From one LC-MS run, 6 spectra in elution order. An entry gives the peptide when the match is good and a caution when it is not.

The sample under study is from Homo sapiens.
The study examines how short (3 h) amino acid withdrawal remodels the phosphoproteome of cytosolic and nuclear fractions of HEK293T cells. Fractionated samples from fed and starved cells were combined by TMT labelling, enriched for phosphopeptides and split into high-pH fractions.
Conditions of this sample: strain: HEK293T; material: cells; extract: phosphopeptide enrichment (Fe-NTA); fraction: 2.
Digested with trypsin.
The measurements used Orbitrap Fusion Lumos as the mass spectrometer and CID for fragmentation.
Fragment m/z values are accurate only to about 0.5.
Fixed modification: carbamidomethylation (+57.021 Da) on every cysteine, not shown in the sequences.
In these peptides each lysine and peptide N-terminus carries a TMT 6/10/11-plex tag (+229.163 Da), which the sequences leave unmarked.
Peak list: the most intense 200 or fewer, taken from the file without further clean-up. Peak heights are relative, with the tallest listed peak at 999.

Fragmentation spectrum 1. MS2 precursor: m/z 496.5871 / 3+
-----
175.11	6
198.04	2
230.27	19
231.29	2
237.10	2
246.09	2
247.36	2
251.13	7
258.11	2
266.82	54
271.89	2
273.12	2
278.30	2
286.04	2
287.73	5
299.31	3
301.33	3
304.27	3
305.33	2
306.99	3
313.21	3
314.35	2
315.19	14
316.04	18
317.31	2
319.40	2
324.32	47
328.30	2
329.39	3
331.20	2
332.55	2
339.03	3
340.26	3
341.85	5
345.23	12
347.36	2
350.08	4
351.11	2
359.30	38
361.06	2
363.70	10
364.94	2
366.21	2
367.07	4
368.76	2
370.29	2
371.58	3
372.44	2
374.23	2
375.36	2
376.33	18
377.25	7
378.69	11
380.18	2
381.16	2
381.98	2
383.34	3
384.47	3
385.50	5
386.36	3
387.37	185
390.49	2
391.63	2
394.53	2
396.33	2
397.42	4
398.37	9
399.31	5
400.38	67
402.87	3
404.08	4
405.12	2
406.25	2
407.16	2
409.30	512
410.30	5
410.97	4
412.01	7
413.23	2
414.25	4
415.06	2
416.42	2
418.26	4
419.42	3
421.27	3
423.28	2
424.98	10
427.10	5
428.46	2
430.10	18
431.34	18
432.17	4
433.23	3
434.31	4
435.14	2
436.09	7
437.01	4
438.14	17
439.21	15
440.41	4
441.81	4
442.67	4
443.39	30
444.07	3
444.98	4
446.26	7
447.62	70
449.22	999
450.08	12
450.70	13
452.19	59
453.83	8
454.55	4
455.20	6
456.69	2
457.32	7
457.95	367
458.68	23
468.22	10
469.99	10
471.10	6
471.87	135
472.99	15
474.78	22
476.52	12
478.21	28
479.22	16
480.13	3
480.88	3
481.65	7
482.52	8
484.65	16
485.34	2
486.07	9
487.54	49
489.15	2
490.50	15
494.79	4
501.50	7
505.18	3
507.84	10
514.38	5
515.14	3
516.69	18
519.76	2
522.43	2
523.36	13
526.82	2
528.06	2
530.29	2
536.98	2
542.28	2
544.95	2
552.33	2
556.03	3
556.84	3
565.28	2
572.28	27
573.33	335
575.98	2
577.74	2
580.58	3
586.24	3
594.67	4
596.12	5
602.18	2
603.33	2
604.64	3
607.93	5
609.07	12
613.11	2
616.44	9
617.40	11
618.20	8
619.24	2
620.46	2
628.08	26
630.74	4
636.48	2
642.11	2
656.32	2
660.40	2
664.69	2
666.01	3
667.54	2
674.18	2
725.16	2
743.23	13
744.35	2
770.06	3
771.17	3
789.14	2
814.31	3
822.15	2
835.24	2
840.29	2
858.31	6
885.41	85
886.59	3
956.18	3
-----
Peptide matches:
#1 DLDTS(+79.97)DRK (0.65)
#2 DLDT(+79.97)SDRK (0.15)
Matched peaks (best match): 324.32 = y3 2+, 409.30 = y5-H3PO4 2+, 449.22 = y5-H2O 2+, 457.95 = y5 2+, 572.28 = y7 2+, 573.33 = b3

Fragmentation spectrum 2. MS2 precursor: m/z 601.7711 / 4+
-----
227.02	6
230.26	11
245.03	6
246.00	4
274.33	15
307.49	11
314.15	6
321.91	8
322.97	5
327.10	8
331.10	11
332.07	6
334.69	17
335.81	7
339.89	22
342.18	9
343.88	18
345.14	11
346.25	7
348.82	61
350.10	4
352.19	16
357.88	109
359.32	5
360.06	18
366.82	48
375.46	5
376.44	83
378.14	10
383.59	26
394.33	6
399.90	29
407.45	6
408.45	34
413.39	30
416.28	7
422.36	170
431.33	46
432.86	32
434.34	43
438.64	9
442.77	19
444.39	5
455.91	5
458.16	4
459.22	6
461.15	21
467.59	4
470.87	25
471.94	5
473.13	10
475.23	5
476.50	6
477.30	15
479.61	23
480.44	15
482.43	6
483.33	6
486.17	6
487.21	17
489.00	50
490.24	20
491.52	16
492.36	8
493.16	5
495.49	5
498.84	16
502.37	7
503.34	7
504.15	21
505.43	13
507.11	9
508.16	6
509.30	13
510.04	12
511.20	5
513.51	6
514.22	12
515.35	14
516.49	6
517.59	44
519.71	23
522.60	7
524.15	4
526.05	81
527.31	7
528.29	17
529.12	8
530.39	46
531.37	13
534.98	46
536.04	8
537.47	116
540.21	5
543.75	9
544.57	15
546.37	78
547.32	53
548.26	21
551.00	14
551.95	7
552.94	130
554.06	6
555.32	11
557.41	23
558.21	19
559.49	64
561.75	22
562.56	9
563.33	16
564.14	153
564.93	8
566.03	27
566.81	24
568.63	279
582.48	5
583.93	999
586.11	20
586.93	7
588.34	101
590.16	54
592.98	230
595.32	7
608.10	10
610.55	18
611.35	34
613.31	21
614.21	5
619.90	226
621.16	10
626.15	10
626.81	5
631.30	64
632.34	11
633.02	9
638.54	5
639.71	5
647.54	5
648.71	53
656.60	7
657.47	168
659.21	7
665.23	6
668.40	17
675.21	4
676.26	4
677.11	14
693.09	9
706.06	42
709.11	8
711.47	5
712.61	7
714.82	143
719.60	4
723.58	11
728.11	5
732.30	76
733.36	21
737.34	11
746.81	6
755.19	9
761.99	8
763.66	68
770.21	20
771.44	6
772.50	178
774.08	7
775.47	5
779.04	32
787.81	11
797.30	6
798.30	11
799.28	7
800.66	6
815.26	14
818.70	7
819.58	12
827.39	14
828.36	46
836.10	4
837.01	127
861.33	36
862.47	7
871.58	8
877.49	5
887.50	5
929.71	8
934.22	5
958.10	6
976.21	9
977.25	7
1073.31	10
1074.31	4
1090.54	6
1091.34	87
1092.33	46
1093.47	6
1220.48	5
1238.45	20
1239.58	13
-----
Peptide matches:
#1 EGNTTEDDFPSS(+79.97)PGNGNK (0.95)
Error: -3.3 ppm; Residues whose order the peaks leave open: E1-T4, P10-N17
Matched peaks: 376.44 = y1, 583.93 = y9 2+, 613.31 = b4-H2O, 614.21 = b4-H2O iso1, 619.90 = b9 2+, 631.30 = b4, 632.34 = b4 iso1, 657.47 = y10 2+, 714.82 = y11 2+, 732.30 = b5, 733.36 = b5 iso1, 772.50 = y12 2+, 837.01 = y13 2+, 861.33 = b6, 862.47 = b6 iso1, 1091.34 = b8, 1092.33 = b8 iso1, 1238.45 = b9, 1239.58 = b9 iso1

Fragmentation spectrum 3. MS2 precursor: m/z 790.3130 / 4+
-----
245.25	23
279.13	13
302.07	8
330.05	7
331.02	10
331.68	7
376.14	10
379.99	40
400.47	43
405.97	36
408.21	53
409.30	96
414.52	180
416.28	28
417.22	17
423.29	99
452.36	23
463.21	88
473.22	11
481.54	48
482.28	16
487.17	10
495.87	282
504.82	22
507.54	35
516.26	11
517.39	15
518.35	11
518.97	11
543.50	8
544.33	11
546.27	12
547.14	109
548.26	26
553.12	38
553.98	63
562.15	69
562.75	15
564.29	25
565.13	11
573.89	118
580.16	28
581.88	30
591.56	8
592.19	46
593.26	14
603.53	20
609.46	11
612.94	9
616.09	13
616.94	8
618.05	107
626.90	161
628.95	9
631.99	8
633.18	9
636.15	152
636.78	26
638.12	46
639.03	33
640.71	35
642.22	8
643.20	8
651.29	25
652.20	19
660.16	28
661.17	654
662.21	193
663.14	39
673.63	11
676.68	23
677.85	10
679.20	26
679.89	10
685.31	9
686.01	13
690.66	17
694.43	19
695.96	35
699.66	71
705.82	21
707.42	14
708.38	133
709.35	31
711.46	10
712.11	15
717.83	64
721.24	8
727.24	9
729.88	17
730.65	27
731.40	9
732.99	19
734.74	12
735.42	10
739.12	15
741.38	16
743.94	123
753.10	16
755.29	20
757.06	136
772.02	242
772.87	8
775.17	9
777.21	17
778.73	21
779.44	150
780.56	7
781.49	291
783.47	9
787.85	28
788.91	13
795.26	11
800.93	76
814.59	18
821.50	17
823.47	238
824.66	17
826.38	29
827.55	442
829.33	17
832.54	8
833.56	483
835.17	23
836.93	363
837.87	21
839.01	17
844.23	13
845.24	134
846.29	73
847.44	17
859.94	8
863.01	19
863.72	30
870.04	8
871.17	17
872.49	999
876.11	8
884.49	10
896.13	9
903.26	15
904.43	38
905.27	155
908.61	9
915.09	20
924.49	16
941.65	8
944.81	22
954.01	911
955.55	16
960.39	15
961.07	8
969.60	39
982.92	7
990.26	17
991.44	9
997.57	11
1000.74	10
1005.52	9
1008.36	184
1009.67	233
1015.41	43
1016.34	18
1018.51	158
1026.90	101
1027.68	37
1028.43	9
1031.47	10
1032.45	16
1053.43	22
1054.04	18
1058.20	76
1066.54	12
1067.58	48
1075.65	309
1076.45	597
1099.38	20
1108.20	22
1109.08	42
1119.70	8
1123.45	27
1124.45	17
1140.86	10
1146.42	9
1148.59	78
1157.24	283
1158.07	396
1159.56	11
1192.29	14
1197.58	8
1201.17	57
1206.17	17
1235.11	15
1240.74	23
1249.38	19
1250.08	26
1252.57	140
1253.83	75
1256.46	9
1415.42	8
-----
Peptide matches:
#1 EGMNPSYDEYADS(+79.97)DEDQHDAYLER (0.99)
Error: -3.4 ppm; Residues whose order the peaks leave open: E1-G2, P5-S6, S13-E15, D16-D19, Y21-R24
Matched peaks: 416.28 = b2, 423.29 = b6 2+, 547.14 = b3, 548.26 = b3 iso1, 573.89 = y9 2+, 580.16 = y4, 626.90 = b9 2+, 636.15 = y15 3+, 651.29 = y5, 661.17 = b4, 662.21 = b4 iso1, 708.38 = b10 2+, 743.94 = b11 2+, 772.02 = y18 3+, 779.44 = y12 2+, 787.85 = y13-H3PO4 2+, 823.47 = y14-H3PO4 2+, 833.56 = y20 3+, 836.93 = y13 2+, 845.24 = b6, 846.29 = b6 iso1, 872.49 = y14 2+, 905.27 = y15-H3PO4 2+, 954.01 = y15 2+, 1008.36 = b7, 1015.41 = b16-H3PO4 2+, 1018.51 = y16 2+, 1026.90 = y17-H3PO4 2+, 1075.65 = y17 2+, 1123.45 = b8, 1124.45 = b8 iso1, 1157.24 = y18 2+, 1252.57 = b9

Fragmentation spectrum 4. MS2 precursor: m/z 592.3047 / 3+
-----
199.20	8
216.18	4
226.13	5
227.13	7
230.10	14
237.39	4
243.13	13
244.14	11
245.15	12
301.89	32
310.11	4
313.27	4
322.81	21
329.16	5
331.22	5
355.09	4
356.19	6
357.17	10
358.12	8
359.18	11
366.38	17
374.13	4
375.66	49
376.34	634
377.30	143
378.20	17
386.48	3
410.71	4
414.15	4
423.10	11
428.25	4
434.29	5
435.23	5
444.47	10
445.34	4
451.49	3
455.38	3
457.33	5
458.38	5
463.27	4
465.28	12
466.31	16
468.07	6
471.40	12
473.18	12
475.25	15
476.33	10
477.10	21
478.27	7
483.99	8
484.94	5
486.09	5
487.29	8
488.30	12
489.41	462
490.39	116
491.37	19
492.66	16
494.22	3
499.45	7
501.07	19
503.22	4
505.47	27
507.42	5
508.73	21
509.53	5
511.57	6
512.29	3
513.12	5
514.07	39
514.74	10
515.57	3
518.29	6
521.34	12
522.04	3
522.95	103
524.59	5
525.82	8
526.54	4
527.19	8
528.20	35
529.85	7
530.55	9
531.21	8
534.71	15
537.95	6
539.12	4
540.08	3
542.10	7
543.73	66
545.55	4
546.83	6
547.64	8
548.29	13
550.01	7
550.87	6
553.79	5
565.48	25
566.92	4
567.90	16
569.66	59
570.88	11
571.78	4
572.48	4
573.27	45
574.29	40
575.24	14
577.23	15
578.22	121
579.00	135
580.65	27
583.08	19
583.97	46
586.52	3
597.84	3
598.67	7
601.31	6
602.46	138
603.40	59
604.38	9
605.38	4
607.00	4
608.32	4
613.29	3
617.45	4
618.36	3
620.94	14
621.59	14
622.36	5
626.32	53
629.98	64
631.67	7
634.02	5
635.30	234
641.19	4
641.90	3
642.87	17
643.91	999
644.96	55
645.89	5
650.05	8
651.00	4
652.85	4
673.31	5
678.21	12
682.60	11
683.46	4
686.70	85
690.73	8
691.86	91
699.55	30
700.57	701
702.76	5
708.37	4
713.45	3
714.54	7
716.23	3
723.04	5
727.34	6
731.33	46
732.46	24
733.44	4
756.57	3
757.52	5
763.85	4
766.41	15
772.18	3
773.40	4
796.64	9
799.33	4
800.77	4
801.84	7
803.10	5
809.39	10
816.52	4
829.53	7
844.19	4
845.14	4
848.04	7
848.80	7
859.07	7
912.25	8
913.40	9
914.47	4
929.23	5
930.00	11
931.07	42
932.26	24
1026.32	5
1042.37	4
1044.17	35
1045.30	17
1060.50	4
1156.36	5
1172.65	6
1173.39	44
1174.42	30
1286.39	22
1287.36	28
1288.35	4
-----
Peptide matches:
#1 EEQNLEAY(+79.97)IK (0.50)
Matched peaks: 376.34 = y1, 377.30 = y1 iso1, 489.41 = y2, 490.39 = y2 iso1, 643.91 = b8 2+, 700.57 = b9 2+, 1286.39 = b8

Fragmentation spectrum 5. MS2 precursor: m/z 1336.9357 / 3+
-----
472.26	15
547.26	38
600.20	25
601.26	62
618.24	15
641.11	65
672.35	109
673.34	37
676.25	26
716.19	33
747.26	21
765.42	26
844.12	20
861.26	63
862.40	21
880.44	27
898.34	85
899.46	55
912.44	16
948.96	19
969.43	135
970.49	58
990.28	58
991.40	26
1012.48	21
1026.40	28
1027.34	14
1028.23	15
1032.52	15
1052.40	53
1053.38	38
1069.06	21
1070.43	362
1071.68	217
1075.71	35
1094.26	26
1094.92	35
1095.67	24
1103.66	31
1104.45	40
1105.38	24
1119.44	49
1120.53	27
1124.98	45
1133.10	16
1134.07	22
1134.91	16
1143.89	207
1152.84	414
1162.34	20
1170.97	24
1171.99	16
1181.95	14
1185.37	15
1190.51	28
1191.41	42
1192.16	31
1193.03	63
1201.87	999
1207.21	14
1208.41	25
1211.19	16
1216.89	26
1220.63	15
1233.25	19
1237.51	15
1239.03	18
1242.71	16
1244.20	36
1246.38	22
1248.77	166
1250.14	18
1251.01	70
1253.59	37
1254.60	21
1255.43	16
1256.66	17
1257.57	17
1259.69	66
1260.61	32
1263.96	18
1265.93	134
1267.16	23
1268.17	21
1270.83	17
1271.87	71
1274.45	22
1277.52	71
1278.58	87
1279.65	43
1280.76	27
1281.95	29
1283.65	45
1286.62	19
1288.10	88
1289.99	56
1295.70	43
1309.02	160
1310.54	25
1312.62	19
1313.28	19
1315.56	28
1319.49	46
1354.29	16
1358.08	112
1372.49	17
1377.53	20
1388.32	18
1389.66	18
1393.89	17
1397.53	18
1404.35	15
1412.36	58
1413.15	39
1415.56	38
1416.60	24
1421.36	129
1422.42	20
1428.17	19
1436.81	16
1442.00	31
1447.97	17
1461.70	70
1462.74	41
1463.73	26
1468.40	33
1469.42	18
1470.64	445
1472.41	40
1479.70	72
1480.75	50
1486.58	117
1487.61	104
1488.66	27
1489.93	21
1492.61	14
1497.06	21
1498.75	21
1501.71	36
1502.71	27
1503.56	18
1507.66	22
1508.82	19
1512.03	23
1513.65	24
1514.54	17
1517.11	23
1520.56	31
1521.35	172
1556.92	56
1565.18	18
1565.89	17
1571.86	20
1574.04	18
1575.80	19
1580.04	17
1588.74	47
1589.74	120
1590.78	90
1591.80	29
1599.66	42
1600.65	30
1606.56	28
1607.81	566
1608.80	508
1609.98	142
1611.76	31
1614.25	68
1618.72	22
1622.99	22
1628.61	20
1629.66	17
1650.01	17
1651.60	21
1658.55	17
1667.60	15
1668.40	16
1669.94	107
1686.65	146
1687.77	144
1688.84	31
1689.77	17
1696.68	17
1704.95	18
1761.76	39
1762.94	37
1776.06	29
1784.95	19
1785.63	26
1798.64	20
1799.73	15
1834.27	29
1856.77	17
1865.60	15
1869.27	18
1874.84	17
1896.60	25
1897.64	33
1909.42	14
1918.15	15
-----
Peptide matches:
#1 IEEAPEATPQPSQPGPSS(+79.97)PISLS(+79.97)AEEENAEGEVSR (0.65)
#2 IEEAPEATPQPSQPGPS(+79.97)SPISLS(+79.97)AEEENAEGEVSR (0.20)
Matched peaks (best match): 547.26 = y5, 601.26 = b3, 672.35 = b4, 673.34 = b4 iso1, 676.25 = y6, 747.26 = y7, 880.44 = b6-H2O, 898.34 = b6, 899.46 = b6 iso1, 969.43 = b7, 970.49 = b7 iso1, 1070.43 = b8, 1119.44 = y10, 1120.53 = y10 iso1, 1143.89 = y21-H2O 2+, 1152.84 = y21 2+, 1201.87 = y22 2+, 1265.93 = y23 2+, 1278.58 = b10-NH3, 1279.65 = b10-NH3 iso1, 1295.70 = b10, 1309.02 = y24 2+, 1319.49 = y12, 1421.36 = y27-H3PO4 2+ or y26 2+, 1479.70 = b12, 1480.75 = b12 iso1, 1486.58 = y13, 1487.61 = y13 iso1, 1588.74 = y15-H3PO4, 1589.74 = b13-H2O, 1599.66 = y14, 1600.65 = y14 iso1, 1607.81 = b13, 1608.80 = b13 iso1, 1686.65 = y15, 1761.76 = b15, 1762.94 = b15 iso1

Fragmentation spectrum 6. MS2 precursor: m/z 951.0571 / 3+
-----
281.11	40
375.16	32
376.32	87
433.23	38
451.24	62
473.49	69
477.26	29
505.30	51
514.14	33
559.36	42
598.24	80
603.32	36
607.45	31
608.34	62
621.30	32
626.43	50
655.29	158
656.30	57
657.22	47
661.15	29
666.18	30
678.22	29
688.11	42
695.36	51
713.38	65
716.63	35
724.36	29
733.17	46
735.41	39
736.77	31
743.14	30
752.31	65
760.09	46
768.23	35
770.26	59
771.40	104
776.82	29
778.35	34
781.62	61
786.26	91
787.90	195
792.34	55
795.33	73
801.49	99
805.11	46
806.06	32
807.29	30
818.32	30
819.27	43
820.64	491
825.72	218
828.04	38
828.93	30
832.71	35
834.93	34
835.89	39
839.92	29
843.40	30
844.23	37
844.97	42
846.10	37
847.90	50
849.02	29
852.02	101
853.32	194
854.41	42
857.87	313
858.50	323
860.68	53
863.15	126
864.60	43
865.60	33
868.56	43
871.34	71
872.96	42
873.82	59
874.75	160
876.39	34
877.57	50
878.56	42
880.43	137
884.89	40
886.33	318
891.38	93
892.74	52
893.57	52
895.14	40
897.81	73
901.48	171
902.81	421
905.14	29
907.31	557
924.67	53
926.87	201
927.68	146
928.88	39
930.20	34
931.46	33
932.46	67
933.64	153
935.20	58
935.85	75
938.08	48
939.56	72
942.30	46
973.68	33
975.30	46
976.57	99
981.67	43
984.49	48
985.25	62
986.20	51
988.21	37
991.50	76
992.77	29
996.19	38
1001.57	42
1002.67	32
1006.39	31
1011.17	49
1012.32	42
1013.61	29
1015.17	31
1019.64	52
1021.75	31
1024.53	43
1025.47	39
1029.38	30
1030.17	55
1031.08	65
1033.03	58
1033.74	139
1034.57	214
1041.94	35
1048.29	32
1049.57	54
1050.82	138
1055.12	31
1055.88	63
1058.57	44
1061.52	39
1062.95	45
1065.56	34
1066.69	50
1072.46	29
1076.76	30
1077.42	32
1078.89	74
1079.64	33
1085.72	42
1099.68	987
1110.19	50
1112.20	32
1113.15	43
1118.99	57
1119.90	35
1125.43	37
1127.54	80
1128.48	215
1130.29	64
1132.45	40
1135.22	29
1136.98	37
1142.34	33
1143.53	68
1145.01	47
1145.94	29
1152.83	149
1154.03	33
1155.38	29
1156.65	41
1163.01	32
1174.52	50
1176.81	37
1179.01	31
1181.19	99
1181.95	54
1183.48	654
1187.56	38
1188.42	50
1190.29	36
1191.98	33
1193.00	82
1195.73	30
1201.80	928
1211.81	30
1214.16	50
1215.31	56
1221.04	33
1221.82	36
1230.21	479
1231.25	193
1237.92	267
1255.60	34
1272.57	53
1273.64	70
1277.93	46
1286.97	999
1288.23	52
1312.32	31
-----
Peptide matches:
#1 DPDGHS(+79.97)MS(+79.97)LPLLQGLSSEFDSDD (0.40)
Matched peaks: 376.32 = b5 2+, 598.24 = y5, 891.38 = b13 2+, 901.48 = y8, 926.87 = b15-H3PO4 2+